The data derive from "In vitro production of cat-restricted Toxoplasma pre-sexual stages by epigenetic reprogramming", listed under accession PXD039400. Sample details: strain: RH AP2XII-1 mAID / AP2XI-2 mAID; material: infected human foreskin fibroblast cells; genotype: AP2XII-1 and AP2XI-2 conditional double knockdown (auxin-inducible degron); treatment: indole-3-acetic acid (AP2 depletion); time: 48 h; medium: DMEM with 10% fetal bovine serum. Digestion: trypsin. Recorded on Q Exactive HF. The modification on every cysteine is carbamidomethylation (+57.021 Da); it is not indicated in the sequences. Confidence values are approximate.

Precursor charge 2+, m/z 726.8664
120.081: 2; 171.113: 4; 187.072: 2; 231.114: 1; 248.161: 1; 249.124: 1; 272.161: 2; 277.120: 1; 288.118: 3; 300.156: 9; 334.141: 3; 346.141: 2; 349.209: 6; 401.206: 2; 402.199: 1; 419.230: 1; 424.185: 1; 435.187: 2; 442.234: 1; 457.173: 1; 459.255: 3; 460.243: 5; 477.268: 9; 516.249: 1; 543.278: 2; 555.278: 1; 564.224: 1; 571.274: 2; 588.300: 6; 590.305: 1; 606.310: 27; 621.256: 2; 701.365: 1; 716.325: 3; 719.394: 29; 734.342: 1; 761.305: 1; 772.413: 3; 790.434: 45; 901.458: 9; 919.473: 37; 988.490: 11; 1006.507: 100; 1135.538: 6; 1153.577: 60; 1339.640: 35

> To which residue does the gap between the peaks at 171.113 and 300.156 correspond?
The gap amounts to 129.043; the matching residue is glutamate (E) at residue mass 129.043.

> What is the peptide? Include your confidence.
{"LGEFSEAIEQTTK": "99%"}

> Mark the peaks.
120.081 → F immonium
171.113 → b_2
187.072 → int(GE)
248.161 → y_2
249.124 → int(EF-28)
272.161 → a_3
277.120 → int(EF)
288.118 → int(SEA)
300.156 → b_3
334.141 → int(GEF)
349.209 → y_3
401.206 → int(SEAI)
435.187 → int(FSEA)
442.234 → int(AIEQ)
459.255 → y_4-18
460.243 → y_8^2
477.268 → y_4
516.249 → b_5-18
588.300 → y_5-18
606.310 → y_5
716.325 → b_7-18
719.394 → y_6
734.342 → b_7
790.434 → y_7
901.458 → y_8-18
919.473 → y_8
988.490 → y_9-18
1006.507 → y_9
1153.577 → y_10
1339.640 → y_12